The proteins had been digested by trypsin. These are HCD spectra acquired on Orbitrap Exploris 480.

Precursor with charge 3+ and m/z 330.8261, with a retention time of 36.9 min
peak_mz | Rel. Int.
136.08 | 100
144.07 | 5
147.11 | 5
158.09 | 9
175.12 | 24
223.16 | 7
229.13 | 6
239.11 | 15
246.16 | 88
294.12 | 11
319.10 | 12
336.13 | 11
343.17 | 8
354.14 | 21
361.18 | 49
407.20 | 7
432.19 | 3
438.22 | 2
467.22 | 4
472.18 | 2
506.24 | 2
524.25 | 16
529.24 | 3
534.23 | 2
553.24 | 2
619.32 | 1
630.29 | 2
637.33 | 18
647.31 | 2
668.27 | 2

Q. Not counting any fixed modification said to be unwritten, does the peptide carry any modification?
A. No, none to report.

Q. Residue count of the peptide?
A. 8 residues long.

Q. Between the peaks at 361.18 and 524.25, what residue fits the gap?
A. That is a gap of 163.07, so it matches tyrosine (Y) (residue mass 163.06).

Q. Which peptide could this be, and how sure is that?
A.
1) DTHIYDAR - 0.99

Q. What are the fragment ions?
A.
136.08: imm. Y
158.09: y1-NH3+
175.12: y1+
229.13: y2-NH3+
239.11: int(TH)
246.16: y2+
336.13: b3-H2O+
343.17: y3-H2O+
354.14: b3+
361.18: y3+
438.22: y7++
467.22: b4+
506.24: y4-H2O+
524.25: y4+
529.24: int(HIYD)
619.32: y5-H2O+
630.29: b5+
637.33: y5+

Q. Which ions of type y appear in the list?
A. y1, y2, y3, y4, y5 and y7.

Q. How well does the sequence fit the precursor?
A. Error -0.2 ppm vs. calculated m/z 330.8262.

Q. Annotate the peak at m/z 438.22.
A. The ion y7++ gives the peak at m/z 438.22; it corresponds to the last 7 residues (THIYDAR), charge 2+.